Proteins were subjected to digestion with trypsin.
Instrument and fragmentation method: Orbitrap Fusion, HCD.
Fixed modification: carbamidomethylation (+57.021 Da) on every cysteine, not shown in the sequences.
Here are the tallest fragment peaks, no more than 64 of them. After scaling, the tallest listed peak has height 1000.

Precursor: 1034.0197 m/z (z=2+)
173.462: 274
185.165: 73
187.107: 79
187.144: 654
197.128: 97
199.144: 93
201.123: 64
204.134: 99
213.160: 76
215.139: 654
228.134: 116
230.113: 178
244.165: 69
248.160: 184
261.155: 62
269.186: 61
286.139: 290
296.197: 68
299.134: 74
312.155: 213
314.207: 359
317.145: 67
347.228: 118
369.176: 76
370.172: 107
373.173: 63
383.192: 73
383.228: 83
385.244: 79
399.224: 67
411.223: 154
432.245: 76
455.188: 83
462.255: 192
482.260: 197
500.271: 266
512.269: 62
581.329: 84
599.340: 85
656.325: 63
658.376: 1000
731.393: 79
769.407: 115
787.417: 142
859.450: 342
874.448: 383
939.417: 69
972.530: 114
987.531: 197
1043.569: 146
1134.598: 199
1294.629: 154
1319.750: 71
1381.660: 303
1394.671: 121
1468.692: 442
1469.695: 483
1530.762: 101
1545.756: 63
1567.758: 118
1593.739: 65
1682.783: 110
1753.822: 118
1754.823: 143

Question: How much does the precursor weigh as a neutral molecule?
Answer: Neutral mass: 2066.025 Da; formula: (m/z − 1.00728) × 2.

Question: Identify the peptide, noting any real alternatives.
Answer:
1) TLVADVSSCFLSEPVDVTK (very strong, 99%)

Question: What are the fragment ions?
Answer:
  658.38 y6
  187.14 a2
  215.14 b2
  1469.70 y13 M+1
  1468.69 y13
  874.45 y8
  314.21 b3
  1381.66 y12
  286.14 VAD internal
  500.27 b5
  312.16 PVD internal
  1134.60 y10
  987.53 y9
  482.26 b5-H2O
  462.26 y4
  248.16 y2
  411.22 PVDV internal
  1294.63 y11
  1754.82 y16 M+1
  787.42 y7
  1753.82 y16
  347.23 y3
  1567.76 y14
  769.41 y7-H2O
  1682.78 y15
  197.13 b2-H2O
  599.34 b6
  581.33 b6-H2O
  187.11 VS internal
  385.24 b4
  213.16 LV internal
  185.17 LV-CO internal
  296.20 b3-H2O
  399.22 LVAD internal
  201.12 LS internal
  373.17 ADVS internal
  512.27 PVDVT internal
Apparently also in the isolation window: TQSAFSDDGLAIGAGLEDLGK (2+), giving y2 204.13, b2 230.11, b3 317.15, y4 432.25, y7 731.39, y9 859.45, y10 972.53, y11 1043.57, y16 1530.76